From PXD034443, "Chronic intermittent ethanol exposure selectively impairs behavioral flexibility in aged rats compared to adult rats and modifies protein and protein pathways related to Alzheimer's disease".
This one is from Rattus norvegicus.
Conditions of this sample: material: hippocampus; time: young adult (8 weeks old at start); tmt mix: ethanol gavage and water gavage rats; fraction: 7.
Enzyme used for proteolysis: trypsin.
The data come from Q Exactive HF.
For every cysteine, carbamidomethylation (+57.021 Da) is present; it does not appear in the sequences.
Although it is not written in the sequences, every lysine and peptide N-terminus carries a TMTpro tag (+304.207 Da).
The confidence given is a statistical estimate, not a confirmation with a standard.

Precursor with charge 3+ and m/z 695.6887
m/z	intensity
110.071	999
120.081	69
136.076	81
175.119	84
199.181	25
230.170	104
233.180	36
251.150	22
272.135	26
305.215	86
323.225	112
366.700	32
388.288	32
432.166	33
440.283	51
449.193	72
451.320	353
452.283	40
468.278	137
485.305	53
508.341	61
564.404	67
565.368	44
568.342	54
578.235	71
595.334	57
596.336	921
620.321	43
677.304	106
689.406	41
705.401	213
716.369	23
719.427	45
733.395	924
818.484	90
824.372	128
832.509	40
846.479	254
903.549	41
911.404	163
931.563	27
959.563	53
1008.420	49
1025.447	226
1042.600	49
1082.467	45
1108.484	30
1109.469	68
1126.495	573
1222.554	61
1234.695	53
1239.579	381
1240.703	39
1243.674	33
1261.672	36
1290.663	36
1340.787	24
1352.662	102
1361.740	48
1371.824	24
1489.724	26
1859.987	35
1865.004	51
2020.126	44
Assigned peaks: y1 +R 175.12 | y3 +CN 449.19 | y4 +E 578.24 | y5 +V 677.30 | y6 +F 824.37 | y7 +S 911.40 | y8 +N 1025.45 | y9 +T 1126.50 | y10 +I 1239.58 | y11 +L 1352.66 | y12 +H 1489.72 | b1 +Y 468.28 | b2 +Q 596.34 | b3 +H 733.40 | b4 +L 846.48 | b5 +I 959.56 | y2-NH3 272.14 | y3-NH3 432.17 | y8-NH3 1008.42 | y9-H2O 1108.48 | y9-NH3 1109.47 | y10-NH3 1222.55 | b3-NH3 716.37 | b6-H2O 1042.60 | b8-H2O 1243.67 | a1 440.28 | a2 568.34 | a3 705.40 | a4 818.48 | a5 931.56 | internal HL 251.15 | immonium H 110.07 | immonium F 120.08 | immonium Y 136.08 | whole tag 305.22
Best hit: YQHLITNSFVECNR - very strong, 99%
Modified residues: only the fixed ones | Molecular formula: C85[13C]7H142N24[15N]2O27S | Matched intensity: 79% | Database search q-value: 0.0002 | Source protein: RBR-type E3 ubiquitin transferase (Arih1, A0A8I5ZSJ6) | Organism: Rattus norvegicus | Order not fixed by the main ion series: C12-N13